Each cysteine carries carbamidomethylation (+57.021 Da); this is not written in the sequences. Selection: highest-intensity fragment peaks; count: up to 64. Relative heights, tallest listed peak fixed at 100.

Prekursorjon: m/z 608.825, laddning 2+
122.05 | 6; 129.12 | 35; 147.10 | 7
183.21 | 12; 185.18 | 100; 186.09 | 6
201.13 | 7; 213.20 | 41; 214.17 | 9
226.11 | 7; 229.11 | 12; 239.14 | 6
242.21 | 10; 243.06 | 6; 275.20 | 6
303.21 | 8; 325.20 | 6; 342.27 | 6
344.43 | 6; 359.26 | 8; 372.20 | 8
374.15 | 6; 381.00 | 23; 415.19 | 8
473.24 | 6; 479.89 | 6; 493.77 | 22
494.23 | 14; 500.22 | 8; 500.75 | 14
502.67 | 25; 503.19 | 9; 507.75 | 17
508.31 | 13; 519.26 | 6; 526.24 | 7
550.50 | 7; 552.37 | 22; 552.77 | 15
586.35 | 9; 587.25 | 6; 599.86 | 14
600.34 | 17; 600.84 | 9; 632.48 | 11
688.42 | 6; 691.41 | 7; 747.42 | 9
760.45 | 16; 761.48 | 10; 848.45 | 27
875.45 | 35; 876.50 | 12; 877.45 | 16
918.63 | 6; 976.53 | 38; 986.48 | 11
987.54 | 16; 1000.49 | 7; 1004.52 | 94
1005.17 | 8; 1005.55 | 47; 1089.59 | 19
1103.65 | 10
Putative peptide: LVEDEELNKK, 99%
Molecular formula: C52H89N13O20; Calculated monoisotopic mass: 1215.6347 Da; Cleavages seen: 7 of 9; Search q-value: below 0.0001; Species: Nitrosopumilus maritimus; Order not shown by the fragments: E6-N8
Assignments:
147.10	y1+
275.20	y2+
760.45	y6+
381.00	y6++
875.45	y7+
1004.52	y8+
1103.65	y9+
552.37	y9++
213.20	b2+
342.27	b3+
586.35	b5+
129.12	y1-H2O+
372.20	y3-NH3+
986.48	y8-H2O+
987.54	y8-NH3+
493.77	y8-H2O++
325.20	b3-NH3+
185.18	a2+
599.86	precursor-H2O++
876.50	y7+ isotope

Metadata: Source species: Nitrosopumilus maritimus SCM1. Conditions of this sample: strain: SCM1; material: whole cells; medium: trace metal clean medium with 1 mM ammonia. Enzyme used for proteolysis: trypsin. Instrument of acquisition: Orbitrap Fusion. Fragment m/z values are accurate only to about 0.5.